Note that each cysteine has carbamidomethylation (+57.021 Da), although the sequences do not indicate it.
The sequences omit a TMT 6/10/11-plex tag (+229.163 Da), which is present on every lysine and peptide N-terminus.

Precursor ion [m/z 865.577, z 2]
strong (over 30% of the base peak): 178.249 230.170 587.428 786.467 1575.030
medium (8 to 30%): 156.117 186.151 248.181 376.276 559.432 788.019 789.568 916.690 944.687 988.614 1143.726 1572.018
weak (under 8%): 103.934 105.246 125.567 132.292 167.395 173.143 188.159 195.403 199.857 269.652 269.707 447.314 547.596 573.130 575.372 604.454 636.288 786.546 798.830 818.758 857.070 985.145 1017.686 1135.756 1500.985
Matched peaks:
mz,ion
230.170,intact tag
786.467,y5
587.428,b1
944.687,b2
916.690,a2
1143.726,y6
376.276,y1
559.432,a1
575.372,y3
447.314,y2
857.070,prec-17^2
ID: KKPNQAK
ID confidence: probable
Other possibilities: n/a
Modifications: only the fixed ones; Theoretical neutral mass: 1729.1386 Da; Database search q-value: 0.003; Protein: ADP-ribosylation factor GTPase-activating protein 3 (ARFGAP3, Q9NP61); Location: 216-222; Taxon: Homo sapiens; Order taken from the database: P3-N4

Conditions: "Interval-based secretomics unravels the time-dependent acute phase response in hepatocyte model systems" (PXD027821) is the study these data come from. Taxonomy: Homo sapiens. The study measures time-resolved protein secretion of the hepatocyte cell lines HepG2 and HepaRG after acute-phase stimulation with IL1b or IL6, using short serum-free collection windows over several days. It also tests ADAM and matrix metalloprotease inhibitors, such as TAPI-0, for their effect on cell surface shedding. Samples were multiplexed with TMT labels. Conditions of this sample: material: secretome (cell culture supernatant). Cleavage enzyme: trypsin. MS instrument: Q Exactive.